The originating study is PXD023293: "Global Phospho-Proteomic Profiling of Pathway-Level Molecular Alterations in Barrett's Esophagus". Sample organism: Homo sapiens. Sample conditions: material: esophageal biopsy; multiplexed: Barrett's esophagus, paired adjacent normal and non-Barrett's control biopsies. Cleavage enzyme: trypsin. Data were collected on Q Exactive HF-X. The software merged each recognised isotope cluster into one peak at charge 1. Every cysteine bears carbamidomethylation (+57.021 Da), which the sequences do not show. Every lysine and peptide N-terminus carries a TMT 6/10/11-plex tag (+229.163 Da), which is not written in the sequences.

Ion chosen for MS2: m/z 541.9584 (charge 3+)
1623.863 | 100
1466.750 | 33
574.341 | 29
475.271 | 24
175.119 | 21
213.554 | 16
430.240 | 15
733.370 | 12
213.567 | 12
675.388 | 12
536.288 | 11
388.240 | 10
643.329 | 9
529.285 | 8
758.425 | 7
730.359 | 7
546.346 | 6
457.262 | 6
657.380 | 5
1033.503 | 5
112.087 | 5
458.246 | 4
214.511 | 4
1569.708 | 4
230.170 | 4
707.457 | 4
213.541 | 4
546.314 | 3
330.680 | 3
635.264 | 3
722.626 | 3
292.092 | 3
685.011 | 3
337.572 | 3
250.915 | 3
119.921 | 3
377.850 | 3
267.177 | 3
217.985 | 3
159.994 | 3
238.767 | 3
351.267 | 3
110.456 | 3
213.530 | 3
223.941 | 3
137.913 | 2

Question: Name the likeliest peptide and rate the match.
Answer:
  SASVTTTSNASGRR (0.99)

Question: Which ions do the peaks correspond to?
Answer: 175.119 is y1, 546.314 is y5, 330.680 is y6^2, 388.240 is b2, 475.271 is b3, 574.341 is b4, 675.388 is b5, 458.246 is y4-NH3, 529.285 is y5-NH3, 643.329 is y6-NH3, 730.359 is y7-NH3, 1033.503 is y10-NH3, 457.262 is b3-H2O, 657.380 is b5-H2O, 758.425 is b6-H2O, 546.346 is a4, 536.288 is prec-NH3^3, 1623.863 is prec, 112.087 is immonium R-NH3, 230.170 is tag ion

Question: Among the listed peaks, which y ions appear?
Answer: y1, y5 and y6.